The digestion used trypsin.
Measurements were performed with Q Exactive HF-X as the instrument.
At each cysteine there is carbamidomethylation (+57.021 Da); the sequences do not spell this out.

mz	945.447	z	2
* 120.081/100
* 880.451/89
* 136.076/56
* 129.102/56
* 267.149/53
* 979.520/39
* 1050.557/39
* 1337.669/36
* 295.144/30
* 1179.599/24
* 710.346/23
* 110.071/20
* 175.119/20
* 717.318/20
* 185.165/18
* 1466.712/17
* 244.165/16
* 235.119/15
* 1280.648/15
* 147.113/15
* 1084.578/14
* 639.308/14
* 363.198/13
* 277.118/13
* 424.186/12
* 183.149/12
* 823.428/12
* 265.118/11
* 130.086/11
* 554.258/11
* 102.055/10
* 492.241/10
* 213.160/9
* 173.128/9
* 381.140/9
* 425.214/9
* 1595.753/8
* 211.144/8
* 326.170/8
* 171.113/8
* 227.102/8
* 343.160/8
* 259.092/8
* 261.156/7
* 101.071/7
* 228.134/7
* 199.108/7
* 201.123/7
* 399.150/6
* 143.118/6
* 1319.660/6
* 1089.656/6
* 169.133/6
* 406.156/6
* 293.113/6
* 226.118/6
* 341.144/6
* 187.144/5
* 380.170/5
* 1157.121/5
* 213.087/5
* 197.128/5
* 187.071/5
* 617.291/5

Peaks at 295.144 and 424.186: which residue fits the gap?
The gap comes to 129.042. The residue that fits is glutamate (E), residue mass 129.043.

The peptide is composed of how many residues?
The peptide is 17 residues long.

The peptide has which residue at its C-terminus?
That is arginine (R).

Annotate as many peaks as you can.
[(175.12, "y1"), (363.20, "y3"), (492.24, "y4"), (639.31, "y5"), (710.35, "y6"), (823.43, "y7"), (880.45, "y8"), (979.52, "y9"), (1050.56, "y10"), (1179.60, "y11"), (1280.65, "y12"), (1337.67, "y13"), (1466.71, "y14"), (1595.75, "y15"), (295.14, "b2"), (424.19, "b3"), (1319.66, "y13-H2O"), (267.15, "a2"), (143.12, "internal AV-CO"), (171.11, "internal AV"), (187.07, "internal EG"), (228.13, "internal AVG"), (259.09, "internal EE"), (277.12, "internal FE"), (102.06, "immonium E"), (120.08, "immonium F")]

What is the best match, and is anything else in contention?
FFEEGTEAVGLAFESTR (0.99)

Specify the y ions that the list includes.
y1, y3, y4, y5, y6, y7, y8, y9, y10, y11, y12, y13, y14 and y15.

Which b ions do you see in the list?
b2 and b3.

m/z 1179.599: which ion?
m/z 1179.599: y11, the last 11 residues (EAVGLAFESTR), charge 1+.

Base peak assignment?
mz=120.081; ion=immonium F; description=the immonium ion of phenylalanine